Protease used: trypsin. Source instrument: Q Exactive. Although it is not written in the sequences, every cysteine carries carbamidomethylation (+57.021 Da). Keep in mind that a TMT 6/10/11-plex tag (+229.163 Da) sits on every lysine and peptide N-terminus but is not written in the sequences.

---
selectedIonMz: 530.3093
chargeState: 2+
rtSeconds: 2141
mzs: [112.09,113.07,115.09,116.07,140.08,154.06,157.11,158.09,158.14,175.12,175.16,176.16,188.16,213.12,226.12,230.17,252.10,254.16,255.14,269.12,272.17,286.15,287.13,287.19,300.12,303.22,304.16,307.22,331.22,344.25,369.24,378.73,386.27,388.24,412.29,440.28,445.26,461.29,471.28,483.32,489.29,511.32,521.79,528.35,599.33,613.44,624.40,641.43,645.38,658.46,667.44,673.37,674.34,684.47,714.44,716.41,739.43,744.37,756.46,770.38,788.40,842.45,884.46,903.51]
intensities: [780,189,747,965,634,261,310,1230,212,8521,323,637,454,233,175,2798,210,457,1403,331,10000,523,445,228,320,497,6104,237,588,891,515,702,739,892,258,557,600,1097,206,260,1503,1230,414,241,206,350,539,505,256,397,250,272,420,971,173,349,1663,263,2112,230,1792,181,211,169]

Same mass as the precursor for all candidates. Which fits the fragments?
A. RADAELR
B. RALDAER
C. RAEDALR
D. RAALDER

It's D: RAALDER.

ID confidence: very high
Explained peaks: {"y1": 175.12, "y2": 304.16, "y6": 674.34, "b1": 386.27, "b3": 528.35, "b4": 641.43, "b5": 756.46, "b5(2+)": 378.73, "y1-H2O": 157.11, "y1-NH3": 158.09, "y2-H2O": 286.15, "y2-NH3": 287.13, "b2-NH3": 440.28, "b3-NH3": 511.32, "b4-NH3": 624.40, "b5-NH3": 739.43, "a4": 613.44, "p-NH3(2+)": 521.79, "imm(R-NH3)": 112.09, "cleaved tag": 230.17}